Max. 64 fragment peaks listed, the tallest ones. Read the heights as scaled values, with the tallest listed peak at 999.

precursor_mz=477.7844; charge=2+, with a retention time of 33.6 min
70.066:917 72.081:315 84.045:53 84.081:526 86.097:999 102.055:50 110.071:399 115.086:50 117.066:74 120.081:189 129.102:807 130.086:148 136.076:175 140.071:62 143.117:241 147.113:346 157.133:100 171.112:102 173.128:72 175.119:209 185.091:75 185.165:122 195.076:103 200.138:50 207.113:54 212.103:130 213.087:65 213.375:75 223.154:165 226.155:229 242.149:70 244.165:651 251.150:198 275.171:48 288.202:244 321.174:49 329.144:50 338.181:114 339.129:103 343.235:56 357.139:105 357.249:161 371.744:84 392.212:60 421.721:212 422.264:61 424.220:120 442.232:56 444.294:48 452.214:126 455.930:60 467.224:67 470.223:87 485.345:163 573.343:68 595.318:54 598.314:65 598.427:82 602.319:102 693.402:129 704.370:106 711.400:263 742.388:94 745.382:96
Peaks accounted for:
70.066 → Imm-P
84.045 → a1+
84.081 → Imm-K-NH3
86.097 → Imm-L/I
129.102 → y1-H2O+
130.086 → y1-NH3+
147.113 → y1+
185.091 → a2+
195.076 → b2-H2O+
213.087 → b2+
226.155 → y2-H2O+
244.165 → y2+
329.144 → a4+
339.129 → b4-H2O+
343.235 → y6++
357.139 → b4+
357.249 → y3+
371.744 → y7++
422.264 → y8++
452.214 → b5-H2O+
470.223 → b5+
485.345 → y4+
598.314 → b6+
598.427 → y5+
711.400 → b7+
Possible sequences:
1. (-17.03)-QTGSLKLPK, 50%
2. (-17.03)-QTGSIKLPK, 50%
Measured neutral mass: 953.554 Da

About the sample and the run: Material from Maribacter sp. MAR_2009_72 was analysed. Conditions of this sample: strain: MAR_2009_72 (DSM 29384); material: cells; medium: HaHa_100V with 0.3 g/L casamino acids; treatment: galactose; dose: 2 g/L; time: harvest at OD600 0.25. The proteins had been digested by trypsin. Fragmentation was carried out by HCD, with Q Exactive HF as the instrument.